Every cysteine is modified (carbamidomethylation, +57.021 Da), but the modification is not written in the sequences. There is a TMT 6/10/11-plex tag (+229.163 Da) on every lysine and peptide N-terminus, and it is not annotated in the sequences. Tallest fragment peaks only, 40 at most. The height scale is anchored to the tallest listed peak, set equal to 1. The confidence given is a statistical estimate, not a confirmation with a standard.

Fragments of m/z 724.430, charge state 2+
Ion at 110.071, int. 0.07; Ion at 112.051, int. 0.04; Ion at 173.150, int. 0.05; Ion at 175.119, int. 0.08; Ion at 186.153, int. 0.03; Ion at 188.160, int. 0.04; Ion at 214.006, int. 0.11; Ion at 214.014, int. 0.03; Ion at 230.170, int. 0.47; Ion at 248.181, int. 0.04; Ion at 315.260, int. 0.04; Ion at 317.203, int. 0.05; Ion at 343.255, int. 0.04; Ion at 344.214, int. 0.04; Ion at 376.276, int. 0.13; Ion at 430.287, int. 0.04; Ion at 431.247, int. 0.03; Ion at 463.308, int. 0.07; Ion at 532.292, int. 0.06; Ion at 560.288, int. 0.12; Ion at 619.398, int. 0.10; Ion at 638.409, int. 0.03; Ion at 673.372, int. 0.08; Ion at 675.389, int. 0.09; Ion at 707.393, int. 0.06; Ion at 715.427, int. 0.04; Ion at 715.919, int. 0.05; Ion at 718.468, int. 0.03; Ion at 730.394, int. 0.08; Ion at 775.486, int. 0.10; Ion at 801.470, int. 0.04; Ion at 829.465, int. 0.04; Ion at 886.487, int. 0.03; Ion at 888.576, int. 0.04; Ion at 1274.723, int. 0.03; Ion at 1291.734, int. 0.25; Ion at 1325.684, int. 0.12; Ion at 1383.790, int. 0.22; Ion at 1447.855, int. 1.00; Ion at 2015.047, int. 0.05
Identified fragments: 376.276 -> y1 +K; 463.308 -> y2 +S; 619.398 -> y4 +GV; 718.468 -> y5 +V; 775.486 -> y6 +G; 888.576 -> y7 +I; 317.203 -> b1 +S; 431.247 -> b2 +N; 560.288 -> b3 +E; 673.372 -> b4 +I; 730.394 -> b5 +G; 829.465 -> b6 +V; 886.487 -> b7 +G; 532.292 -> a3; 801.470 -> a6; 715.427 -> p-H2O²⁺; 715.919 -> p-NH3²⁺; 1447.855 -> p; 230.170 -> whole tag
ID: SNEIGVGVSK
Confidence in the match: 99%
Chemical formula: C57[13C]8H112N14[15N]2O20 | Theoretical neutral mass: 1446.8448 Da | Bond coverage: 9 of 9 | Protein match: Fibrillin-1 (FBN1, P35555) | Protein positions: 1550-1559

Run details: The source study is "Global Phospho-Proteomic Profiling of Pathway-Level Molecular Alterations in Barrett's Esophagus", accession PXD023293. The sample analysed here came from Homo sapiens. Sample details: material: esophageal biopsy; multiplexed: Barrett's esophagus, paired adjacent normal and non-Barrett's control biopsies. The digesting enzyme was trypsin. Acquisition instrument: Q Exactive HF-X. Note that fragments of known charge are reported as if singly charged.